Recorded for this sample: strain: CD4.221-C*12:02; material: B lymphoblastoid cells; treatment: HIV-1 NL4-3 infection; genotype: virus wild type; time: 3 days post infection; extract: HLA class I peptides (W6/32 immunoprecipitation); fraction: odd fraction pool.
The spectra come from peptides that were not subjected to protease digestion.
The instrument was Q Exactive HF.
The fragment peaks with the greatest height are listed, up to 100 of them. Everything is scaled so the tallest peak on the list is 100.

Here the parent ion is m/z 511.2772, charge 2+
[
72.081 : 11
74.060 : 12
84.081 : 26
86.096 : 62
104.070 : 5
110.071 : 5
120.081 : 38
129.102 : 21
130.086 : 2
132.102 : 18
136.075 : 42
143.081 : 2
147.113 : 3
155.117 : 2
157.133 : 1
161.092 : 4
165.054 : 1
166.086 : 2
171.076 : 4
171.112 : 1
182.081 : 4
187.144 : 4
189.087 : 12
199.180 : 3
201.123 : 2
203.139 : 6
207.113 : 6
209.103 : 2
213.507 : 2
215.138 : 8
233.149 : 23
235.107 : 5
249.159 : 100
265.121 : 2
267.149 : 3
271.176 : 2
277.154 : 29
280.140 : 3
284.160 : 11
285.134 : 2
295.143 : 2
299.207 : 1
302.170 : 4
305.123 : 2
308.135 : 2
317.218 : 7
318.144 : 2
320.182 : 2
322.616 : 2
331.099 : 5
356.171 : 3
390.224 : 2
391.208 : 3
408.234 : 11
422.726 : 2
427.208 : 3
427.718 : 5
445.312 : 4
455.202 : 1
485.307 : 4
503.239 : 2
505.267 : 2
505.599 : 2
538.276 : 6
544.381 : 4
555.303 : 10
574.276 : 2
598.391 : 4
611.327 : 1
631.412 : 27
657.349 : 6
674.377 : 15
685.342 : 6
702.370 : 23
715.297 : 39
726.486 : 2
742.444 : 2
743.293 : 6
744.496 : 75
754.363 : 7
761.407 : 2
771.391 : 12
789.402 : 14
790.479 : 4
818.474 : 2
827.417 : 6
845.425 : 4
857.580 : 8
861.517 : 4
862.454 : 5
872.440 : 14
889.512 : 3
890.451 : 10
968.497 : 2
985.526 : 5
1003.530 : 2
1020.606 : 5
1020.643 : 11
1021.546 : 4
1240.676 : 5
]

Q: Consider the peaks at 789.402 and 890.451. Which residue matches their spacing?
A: Difference 101.049, in line with threonine (T) (residue mass 101.048).

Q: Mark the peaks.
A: 132.102 -> y1 +L, 233.149 -> y2 +T, 320.182 -> y3 +S, 271.176 -> b3 +KAA, 408.234 -> b4 +H, 555.303 -> b5 +F, 702.370 -> b6 +F, 789.402 -> b7 +S, 890.451 -> b8 +T, 215.138 -> y2-H2O, 302.170 -> y3-H2O, 390.224 -> b4-H2O, 391.208 -> b4-NH3, 538.276 -> b5-NH3, 685.342 -> b6-NH3, 771.391 -> b7-H2O, 872.440 -> b8-H2O, 674.377 -> a6, 761.407 -> a7, 862.454 -> a8, 1021.546 -> p, 280.140 -> int. AAH, 356.171 -> int. AHF, 427.208 -> int. AAHF, 503.239 -> int. AHFF, 74.060 -> T immonium, 84.081 -> K-NH3 immonium, 86.096 -> L/I immonium, 110.071 -> H immonium, 120.081 -> F immonium

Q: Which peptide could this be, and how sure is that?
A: KAAHFFSTL
P(correct): 99%
Further peaks fit a co-eluting peptide: YIISVKGIK, 2+, precursor 510.83. Ions: 147.113 -> y1, 277.154 -> b2, 317.218 -> y3, 445.312 -> y4, 544.381 -> y5, 631.412 -> y6, 744.496 -> y7, 857.580 -> y8